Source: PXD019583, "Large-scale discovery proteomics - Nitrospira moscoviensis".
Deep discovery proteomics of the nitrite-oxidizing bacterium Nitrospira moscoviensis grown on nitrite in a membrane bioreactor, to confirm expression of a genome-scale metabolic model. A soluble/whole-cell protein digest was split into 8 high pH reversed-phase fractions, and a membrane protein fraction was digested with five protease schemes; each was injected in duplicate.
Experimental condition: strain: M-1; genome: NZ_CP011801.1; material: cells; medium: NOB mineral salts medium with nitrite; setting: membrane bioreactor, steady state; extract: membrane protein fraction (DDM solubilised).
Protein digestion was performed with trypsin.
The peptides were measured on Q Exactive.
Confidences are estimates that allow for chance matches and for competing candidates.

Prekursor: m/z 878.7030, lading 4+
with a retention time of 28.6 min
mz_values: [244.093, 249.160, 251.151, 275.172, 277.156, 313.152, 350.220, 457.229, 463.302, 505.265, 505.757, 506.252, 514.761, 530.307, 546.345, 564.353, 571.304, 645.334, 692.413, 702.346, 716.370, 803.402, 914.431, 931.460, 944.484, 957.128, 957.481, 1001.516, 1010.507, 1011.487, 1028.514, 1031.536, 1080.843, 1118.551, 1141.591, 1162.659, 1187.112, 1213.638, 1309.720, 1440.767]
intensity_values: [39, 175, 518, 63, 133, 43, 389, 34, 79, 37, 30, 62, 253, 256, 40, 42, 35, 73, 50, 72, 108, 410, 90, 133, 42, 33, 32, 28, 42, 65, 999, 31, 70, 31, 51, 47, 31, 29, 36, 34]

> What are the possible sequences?
LHVLTQGKDGIFMSWKDQQSALPQSADNQLR
Certainty: 99%
Other contenders: none

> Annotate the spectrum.
1028.51 y_9 | 251.15 b_2 | 803.40 y_7 | 350.22 b_3 | 530.31 y_4 | 514.76 y_9++ | 931.46 y_8 | 716.37 y_6 | 914.43 y_8-NH3 | 463.30 b_4 | 645.33 y_5 | 1011.49 y_9-NH3 | 506.25 y_9-NH3++ | 1141.59 y_10 | 692.41 b_6 | 1162.66 b_11 | 313.15 int. PQS | 1010.51 y_9-H2O | 564.35 b_5 | 546.35 b_5-H2O | 244.09 int. DQ | 1309.72 b_12 | 571.30 y_10++ | 457.23 y_8-H2O++ | 1440.77 b_13 | 505.76 y_9-H2O++

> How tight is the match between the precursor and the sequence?
The mass error is +4.3 ppm, as the calculated m/z is 878.6992.

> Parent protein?
Lipoprotein (NITMOv2_1165, A0A0K2G9E7), residues 106 to 136.

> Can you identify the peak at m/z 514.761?
m/z 514.761 is assigned as y_9++, that is, the last 9 residues (PQSADNQLR), charge 2+.

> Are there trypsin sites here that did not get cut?
2 found, after K8 and K16.